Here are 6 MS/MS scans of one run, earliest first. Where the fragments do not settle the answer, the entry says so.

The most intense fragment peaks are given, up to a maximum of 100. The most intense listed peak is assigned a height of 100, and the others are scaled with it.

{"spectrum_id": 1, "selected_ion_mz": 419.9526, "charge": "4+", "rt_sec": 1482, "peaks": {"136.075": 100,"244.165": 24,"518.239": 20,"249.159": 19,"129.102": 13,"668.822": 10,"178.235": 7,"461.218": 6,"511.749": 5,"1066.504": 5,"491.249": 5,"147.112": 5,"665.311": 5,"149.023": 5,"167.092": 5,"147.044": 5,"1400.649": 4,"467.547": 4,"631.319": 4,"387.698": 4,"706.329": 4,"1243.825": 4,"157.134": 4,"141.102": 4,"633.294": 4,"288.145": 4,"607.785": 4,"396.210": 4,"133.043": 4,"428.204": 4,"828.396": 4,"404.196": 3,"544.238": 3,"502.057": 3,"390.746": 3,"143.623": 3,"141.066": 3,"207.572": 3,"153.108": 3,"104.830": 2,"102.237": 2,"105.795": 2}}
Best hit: YIADKH[Carbamidomethyl]NM[Oxidation]LGGC[Carbamidomethyl]PK (doubtful) or YIADK[Carbamidomethyl]HNM[Oxidation]LGGC[Carbamidomethyl]PK (doubtful) or [Carbamidomethyl]-YIADKHNM[Oxidation]LGGC[Carbamidomethyl]PK (doubtful) or YIADK[Carbamidomethyl]H[Oxidation]NMLGGC[Carbamidomethyl]PK (doubtful)
Positional isomers that this scan does not fully resolve.
Labelled peaks (first sequence): y1-H2O = 129.102, imm C(cam) = 133.043, imm Y = 136.075, y1 = 147.112, y2 = 244.165, a2 = 249.159, y3 = 404.196, y4 = 461.218, y12 3+ = 467.547, y5 = 518.239, y10 2+ = 607.785, y6 = 631.319, y11 2+ = 665.311, y12 = 1400.649

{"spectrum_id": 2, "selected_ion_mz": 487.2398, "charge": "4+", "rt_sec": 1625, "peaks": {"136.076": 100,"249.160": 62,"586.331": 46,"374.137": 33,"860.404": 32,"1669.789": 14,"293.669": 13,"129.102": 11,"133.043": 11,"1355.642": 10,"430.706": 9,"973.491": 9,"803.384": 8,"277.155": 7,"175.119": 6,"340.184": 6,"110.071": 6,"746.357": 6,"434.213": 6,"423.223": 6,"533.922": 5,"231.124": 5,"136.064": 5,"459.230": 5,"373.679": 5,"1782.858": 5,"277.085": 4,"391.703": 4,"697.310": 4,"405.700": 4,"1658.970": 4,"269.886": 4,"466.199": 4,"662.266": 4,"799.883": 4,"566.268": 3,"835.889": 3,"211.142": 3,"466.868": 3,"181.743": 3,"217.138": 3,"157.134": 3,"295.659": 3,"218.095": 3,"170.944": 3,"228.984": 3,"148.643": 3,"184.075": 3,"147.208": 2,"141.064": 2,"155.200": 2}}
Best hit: YIADKHNMLGGC[Carbamidomethyl]PK[Carbamidomethyl]ER (tentative) or YIADKHNMLGGC[Carbamidomethyl]PKE[Carbamidomethyl]R (doubtful)
Positional isomers that this scan does not fully resolve.
Labelled peaks (first sequence): imm H = 110.071, imm C(cam) = 133.043, imm Y = 136.076, y1 = 175.119, a2 = 249.160, b2 = 277.155, y4 2+ = 293.669, y5 2+ = 373.679, y7 2+ = 430.706, y4 = 586.331, y5 = 746.357, y13 2+ = 799.883, y6 = 803.384, y7 = 860.404, y8 = 973.491, y11 = 1355.642, y14 = 1669.789, y15 = 1782.858

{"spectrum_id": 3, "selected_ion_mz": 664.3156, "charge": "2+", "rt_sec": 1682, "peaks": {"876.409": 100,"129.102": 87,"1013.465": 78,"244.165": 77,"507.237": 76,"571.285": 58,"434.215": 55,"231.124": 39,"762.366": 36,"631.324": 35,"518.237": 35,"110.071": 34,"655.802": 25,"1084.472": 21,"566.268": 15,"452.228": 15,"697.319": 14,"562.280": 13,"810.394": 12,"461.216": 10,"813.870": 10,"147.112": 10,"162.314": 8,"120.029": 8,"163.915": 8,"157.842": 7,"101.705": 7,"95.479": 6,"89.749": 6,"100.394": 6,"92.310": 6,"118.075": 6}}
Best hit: ADKHNMLGGC[Carbamidomethyl]PK (confident)
Precursor error: -0.5 ppm
Labelled peaks: imm H = 110.071, y1-H2O = 129.102, y1 = 147.112, y2 = 244.165, b8 2+ = 434.215, b4 = 452.228, y4 = 461.216, y9 2+ = 507.237, y5 = 518.237, b5 = 566.268, y10 2+ = 571.285, y6 = 631.324, precursor-NH3 2+ = 655.802, y7 = 762.366, b7 = 810.394, y8 = 876.409, y9 = 1013.465, b10 = 1084.472

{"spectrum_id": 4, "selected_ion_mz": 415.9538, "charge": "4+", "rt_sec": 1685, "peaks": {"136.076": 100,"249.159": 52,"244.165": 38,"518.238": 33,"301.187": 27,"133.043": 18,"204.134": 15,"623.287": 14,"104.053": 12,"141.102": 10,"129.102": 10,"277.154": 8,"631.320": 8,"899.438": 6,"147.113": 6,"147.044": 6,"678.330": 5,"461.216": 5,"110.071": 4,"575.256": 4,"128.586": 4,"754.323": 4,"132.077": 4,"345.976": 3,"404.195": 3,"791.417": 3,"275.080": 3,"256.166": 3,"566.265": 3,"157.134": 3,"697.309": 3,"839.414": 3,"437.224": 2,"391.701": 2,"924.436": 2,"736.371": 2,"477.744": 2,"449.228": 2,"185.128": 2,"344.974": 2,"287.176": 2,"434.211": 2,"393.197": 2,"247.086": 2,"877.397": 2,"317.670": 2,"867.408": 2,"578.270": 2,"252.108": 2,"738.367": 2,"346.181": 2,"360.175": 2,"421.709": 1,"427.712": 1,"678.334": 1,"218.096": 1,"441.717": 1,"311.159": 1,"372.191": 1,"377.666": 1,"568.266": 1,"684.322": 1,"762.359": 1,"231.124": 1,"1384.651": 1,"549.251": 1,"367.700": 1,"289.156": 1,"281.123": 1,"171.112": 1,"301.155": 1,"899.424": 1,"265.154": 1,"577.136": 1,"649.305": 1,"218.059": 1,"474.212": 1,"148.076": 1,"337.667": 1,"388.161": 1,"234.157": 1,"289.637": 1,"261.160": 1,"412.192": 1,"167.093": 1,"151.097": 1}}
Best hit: YIADKH[Carbamidomethyl]NMLGGC[Carbamidomethyl]PK (tentative) or YIADK[Carbamidomethyl]HNMLGGC[Carbamidomethyl]PK (doubtful) or YIAD[Carbamidomethyl]KHNMLGGC[Carbamidomethyl]PK (doubtful)
Positional isomers that this scan does not fully resolve.
Labelled peaks (first sequence): imm M = 104.053, imm H = 110.071, y1-H2O = 129.102, imm C(cam) = 133.043, imm Y = 136.076, y1 = 147.113, int. IA-CO = 157.134, int. LG = 171.112, int. IA = 185.128, int. GC[Carbamidomethyl] = 218.059, y2 = 244.165, a2 = 249.159, int. GGC[Carbamidomethyl] = 275.080, b2 = 277.154, b6 2+ = 393.197, y3 = 404.195, int. KH[Carbamidomethyl]N = 437.224, y4 = 461.216, y5 = 518.238, int. KH[Carbamidomethyl]NM = 568.266, y6 = 631.320, y12-NH3 2+ = 684.322, y7 = 762.359, b7 = 899.438, y12 = 1384.651

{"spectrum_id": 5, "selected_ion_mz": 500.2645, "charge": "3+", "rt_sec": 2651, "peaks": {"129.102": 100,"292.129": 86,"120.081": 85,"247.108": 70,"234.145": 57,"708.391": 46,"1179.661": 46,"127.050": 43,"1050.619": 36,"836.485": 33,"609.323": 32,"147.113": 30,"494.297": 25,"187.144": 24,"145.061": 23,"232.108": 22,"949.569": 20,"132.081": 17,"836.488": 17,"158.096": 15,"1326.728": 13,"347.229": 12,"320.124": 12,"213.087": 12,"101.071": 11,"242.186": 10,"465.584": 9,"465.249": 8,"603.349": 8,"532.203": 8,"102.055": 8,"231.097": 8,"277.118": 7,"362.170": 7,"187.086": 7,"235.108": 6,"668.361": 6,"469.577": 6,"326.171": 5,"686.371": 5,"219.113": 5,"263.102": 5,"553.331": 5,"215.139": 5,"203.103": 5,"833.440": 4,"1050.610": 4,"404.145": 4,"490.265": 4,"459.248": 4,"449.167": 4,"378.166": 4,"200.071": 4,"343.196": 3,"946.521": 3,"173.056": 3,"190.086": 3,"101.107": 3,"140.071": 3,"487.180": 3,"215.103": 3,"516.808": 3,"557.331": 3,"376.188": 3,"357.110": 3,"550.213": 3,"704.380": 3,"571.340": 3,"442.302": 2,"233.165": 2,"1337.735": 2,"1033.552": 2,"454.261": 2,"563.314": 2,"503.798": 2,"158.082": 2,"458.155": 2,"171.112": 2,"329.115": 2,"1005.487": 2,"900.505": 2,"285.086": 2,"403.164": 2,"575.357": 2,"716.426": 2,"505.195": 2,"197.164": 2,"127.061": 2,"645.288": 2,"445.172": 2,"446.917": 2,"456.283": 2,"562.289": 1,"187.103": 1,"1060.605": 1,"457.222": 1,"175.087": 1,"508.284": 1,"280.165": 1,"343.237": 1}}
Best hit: [Carbamidomethyl]-DFETLKVDFLSK (tentative) or D[Carbamidomethyl]FETLKVDFLSK (doubtful)
Positional isomers that this scan does not fully resolve.
Labelled peaks (first sequence): imm K = 101.107, imm E = 102.055, imm F = 120.081, y1-H2O = 129.102, a1 = 145.061, y1 = 147.113, b1 = 173.056, int. TL-CO = 187.144, int. ET-CO = 203.103, int. ET-H2O = 213.087, int. VD = 215.103, int. TL = 215.139, int. ET = 231.097, y2 = 234.145, int. DF-CO = 235.108, int. LK = 242.186, int. DF = 263.102, int. FE = 277.118, a2 = 292.129, b2 = 320.124, int. KVD = 343.196, y3 = 347.229, int. VDF = 362.170, int. DFL = 376.188, int. FET = 378.166, int. TLKV = 442.302, b3 = 449.167, int. LKVD = 456.283, int. KVDF = 490.265, y4 = 494.297, y9-H2O 2+ = 516.808, b4-H2O = 532.203, b4 = 550.213, y5 = 609.323, b5-H2O = 645.288, y6 = 708.391, y7 = 836.488, y8 = 949.569, b8 = 1005.487, y9 = 1050.619, y10 = 1179.661, y11 = 1326.728

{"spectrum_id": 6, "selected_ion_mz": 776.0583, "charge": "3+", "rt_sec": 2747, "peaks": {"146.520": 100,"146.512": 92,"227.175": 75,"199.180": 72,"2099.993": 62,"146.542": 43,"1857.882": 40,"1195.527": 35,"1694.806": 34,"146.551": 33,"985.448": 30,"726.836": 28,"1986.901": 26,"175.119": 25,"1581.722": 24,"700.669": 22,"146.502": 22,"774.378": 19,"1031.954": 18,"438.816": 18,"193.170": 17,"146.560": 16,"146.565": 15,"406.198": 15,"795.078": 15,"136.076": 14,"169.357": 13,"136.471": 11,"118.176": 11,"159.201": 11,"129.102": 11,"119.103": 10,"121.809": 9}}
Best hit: LLLEYLEEKYEEH[Carbamidomethyl]LYER (tentative) or LLLEYLEEKYEEHLYE[Carbamidomethyl]R (doubtful)
Positional isomers that this scan does not fully resolve.
Labelled peaks (first sequence): imm Y = 136.076, y1 = 175.119, a2 = 199.180, b2 = 227.175, int. LEY = 406.198, y15 3+ = 700.669, y10 2+ = 726.836, y5 = 774.378, y14-NH3 2+ = 985.448, y8 = 1195.527, y11 = 1581.722, y12 = 1694.806, y13 = 1857.882, y14 = 1986.901, y15 = 2099.993

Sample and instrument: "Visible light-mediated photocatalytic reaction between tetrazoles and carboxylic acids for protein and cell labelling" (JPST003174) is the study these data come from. The study develops a visible light-driven photocatalytic conversion of tetrazoles into nitrile imines that react with carboxylic acids in water, used to label carboxylic acid residues in proteins. Purified model proteins (bovine serum albumin, aldolase, chymotrypsinogen, glutathione S-transferase) and a control versus probe-treated sample were analysed by mass spectrometry to identify labelled sites. Sample conditions: material: glutathione S-transferase protein. Proteins were subjected to digestion with trypsin. How were the ions fragmented? By HCD.